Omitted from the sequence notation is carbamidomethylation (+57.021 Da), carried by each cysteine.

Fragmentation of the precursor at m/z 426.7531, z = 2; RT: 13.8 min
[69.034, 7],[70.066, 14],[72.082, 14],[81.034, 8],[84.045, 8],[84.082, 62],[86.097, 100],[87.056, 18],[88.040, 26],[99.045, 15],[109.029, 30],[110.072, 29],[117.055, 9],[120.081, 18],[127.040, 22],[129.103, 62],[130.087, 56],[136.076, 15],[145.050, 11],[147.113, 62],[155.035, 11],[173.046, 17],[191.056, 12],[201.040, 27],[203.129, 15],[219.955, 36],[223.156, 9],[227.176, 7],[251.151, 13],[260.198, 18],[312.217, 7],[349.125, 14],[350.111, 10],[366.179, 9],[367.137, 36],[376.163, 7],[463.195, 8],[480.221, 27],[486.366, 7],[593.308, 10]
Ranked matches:
- NDHIILK 99%
Monoisotopic mass: 851.4865 Da
Bonds covered: 5 of 6
From protein: Multidrug resistance protein 1 (PF3D7_0523000, Q7K6A5)
Position in protein: 1182-1188
Organism: Plasmodium falciparum
Precursor neutral mass: 851.492 Da
Peaks accounted for: 84.082 K-NH3 immonium, 86.097 L/I immonium, 87.056 a(1), 88.040 D immonium, 110.072 H immonium, 129.103 y(1)-H2O, 130.087 y(1)-NH3, 147.113 y(1), 223.156 internal HI-CO, 227.176 internal II, 251.151 internal HI, 260.198 y(2), 312.217 y(5)++, 349.125 b(3)-H2O, 350.111 b(3)-NH3, 366.179 internal DHI, 367.137 b(3), 463.195 b(4)-NH3, 480.221 b(4), 486.366 y(4), 593.308 b(5)

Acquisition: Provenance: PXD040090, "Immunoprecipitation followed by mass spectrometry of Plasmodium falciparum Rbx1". The material is from Plasmodium falciparum 3D7. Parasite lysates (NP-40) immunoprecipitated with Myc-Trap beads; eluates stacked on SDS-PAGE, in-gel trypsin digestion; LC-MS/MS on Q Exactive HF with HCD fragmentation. Recorded for this sample: genotype: episomal PfRbx1-myc expression; treatment: Myc-Trap immunoprecipitation; extract: anti-Myc immunoprecipitate eluate. Enzyme used for proteolysis: trypsin. Fragmentation by HCD; spectra measured on Q Exactive HF.